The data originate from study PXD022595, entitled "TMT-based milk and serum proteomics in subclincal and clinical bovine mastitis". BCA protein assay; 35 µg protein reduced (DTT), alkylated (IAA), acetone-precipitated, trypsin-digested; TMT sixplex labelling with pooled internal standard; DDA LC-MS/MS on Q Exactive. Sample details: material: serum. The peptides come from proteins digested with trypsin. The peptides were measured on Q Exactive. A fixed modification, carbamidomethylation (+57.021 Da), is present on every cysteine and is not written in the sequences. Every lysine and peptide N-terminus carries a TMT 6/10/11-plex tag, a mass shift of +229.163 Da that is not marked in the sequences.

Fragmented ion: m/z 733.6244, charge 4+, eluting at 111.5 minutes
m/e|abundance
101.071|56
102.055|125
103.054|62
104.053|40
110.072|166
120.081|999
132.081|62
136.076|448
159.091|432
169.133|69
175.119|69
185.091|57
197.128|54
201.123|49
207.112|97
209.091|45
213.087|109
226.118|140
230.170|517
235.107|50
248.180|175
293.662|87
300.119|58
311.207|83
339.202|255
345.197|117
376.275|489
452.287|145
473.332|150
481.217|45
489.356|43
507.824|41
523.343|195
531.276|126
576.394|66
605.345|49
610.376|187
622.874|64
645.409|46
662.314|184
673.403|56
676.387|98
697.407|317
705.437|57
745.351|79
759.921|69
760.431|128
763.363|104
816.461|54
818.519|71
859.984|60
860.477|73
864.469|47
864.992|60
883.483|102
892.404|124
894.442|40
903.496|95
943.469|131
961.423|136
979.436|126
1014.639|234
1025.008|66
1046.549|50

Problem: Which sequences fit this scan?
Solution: DWMTESFSSLKDYWSSFK
Estimated probability: 0.99

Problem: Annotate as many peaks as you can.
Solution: imm. E = 102.055; imm. M = 104.053; imm. F = 120.081; imm. Y = 136.076; imm. W = 159.091; internal SL = 201.123; internal SF-CO = 207.112; intact tag = 230.170; internal SF = 235.107; b1 = 345.197; y1 = 376.275; y2 = 523.343; b2 = 531.276; y3 = 610.376; internal SSLK = 645.409; b3 = 662.314; internal SLKD = 673.403; y4 = 697.407; b4-H2O = 745.351; y8++ = 759.921; b4 = 763.363; y9++ = 816.461; y10++ = 859.984; y5 = 883.483; b5 = 892.404; y11++ = 903.496; b12++ = 943.469; b6-H2O = 961.423; b6 = 979.436; b13++ = 1025.008; y6 = 1046.549

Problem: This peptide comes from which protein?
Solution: Apolipoprotein C-III (APOC3, P19035), residues 61 to 78.

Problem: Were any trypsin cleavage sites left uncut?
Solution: Yes, 1; the enzyme did not cut after K11.

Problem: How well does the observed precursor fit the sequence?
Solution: The error is -2.9 ppm relative to the theoretical m/z of 733.6265.